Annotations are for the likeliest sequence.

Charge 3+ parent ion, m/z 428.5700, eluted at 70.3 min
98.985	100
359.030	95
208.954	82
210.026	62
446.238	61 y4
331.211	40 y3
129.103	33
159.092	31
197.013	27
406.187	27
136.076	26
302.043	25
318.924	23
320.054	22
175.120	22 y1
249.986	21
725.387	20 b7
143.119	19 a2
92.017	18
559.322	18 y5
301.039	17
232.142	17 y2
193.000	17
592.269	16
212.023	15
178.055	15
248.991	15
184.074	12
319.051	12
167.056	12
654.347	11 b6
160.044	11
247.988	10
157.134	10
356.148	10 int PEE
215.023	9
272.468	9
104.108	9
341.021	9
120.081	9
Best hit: GLKPEEALDVGR
Estimated probability: 0.99
Elemental formula: C55H94N16O19; Calculated mass: 1282.6881 Da; Error: +0.0 ppm; Bond coverage: 6 of 11; Order not shown by the fragments: G1-E6

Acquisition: Digestion: trypsin. These spectra were measured on Q Exactive.